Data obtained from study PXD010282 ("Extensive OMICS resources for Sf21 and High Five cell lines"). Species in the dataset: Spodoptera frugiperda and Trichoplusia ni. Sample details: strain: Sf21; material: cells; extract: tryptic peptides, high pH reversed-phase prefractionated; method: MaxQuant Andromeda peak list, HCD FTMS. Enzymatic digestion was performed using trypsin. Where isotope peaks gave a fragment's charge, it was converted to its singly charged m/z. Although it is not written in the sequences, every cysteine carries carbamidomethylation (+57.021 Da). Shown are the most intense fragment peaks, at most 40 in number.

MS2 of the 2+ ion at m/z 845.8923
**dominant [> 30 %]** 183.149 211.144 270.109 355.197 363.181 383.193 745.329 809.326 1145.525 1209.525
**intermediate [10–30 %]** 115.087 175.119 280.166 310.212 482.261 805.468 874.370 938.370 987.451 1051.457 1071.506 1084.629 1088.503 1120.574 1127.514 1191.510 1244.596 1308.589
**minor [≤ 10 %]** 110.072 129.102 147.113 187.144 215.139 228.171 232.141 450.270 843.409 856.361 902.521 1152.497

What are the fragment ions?
ion	m/z
y1	175.119
y2	232.141
y3	363.181
y7	809.326
y8	938.370
y9	1051.457
y10	1152.497
y11	1209.525
y12	1308.589
b3	270.109
b4	383.193
b5	482.261
y7-CH4SO	745.329
y8-CH4SO	874.370
y9-CH4SO	987.451
y10-CH4SO	1088.503
y11-CH4SO	1145.525
y11-H2O	1191.510
y12-CH4SO	1244.596
a4	355.197
internal PLV	310.212

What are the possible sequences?
GDPLVGTIEPSM(+15.99)DMGR (confidence 95%)

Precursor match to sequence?
Taking 845.8924 as the calculated m/z, the error equals -0.1 ppm.

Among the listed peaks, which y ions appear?
y1, y2, y3, y7, y8, y9, y10, y11 and y12.